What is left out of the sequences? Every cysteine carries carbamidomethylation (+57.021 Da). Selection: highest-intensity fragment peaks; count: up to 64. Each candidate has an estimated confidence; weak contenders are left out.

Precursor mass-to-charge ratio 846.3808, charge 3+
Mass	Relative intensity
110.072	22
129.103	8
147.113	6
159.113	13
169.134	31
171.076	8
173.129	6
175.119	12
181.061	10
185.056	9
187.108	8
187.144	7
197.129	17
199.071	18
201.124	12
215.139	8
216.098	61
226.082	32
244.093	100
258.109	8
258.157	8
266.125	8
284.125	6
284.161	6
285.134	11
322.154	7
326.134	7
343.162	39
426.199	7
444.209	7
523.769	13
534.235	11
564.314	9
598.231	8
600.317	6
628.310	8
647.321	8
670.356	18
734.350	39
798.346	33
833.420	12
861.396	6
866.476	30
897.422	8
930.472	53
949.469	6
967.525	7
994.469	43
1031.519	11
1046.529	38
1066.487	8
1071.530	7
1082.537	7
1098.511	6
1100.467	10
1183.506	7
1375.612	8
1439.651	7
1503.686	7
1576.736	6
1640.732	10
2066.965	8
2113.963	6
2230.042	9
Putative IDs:
  NEVTLEFHQNDDTPVSLM(ox)EM(ox)R	very strong
Mods: oxidation on M18 and oxidation on M20; Elemental formula: C105H165N29O40S2; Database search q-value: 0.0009; Precursor neutral mass: 2536.121 Da; Order not shown by the fragments: N1-E2, L5-Q9, N10-T13, S16-L17, M18-E19
Assignments: b2 = 244.093, a2 = 216.098, y8-CH4SO = 930.472, y8 = 994.469, y6-CH4SO = 734.350, b3 = 343.162, y6 = 798.346, b2-H2O = 226.082, int. PV-CO = 169.134, immonium H = 110.072, int. PV = 197.129, int. VS-CO = 159.113, int. VT = 201.124, y7-CH4SO = 833.420, y1 = 175.119, y9-CH4SO = 1031.519, int. FH = 285.134, y4-CH4SO = 534.235, b14 = 1640.732, y19-CH4SO = 2230.042, y12-CH4SO = 1375.612, y4 = 598.231, y2-CH4SO = 258.157, int. TL = 215.139, y5-CH4SO = 647.321, y7 = 897.422, int. HQ = 266.125, int. VS = 187.108, y2 = 322.154, b4 = 444.209, int. TL-CO = 187.144, b4-H2O = 426.199, b3-NH3 = 326.134, b15-H2O^2 = 861.396, int. VT-CO = 173.129, int. PVS = 284.161, b9 = 1098.511

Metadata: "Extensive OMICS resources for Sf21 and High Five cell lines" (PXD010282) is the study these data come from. Species listed for the study: Spodoptera frugiperda and Trichoplusia ni. Conditions of this sample: strain: Sf21; material: cells; extract: tryptic peptides, high pH reversed-phase prefractionated; method: MaxQuant Andromeda peak list, HCD FTMS. Digestion of the proteins employed trypsin. Fragment peaks have been charge-reduced to 1+ wherever their charge could be determined.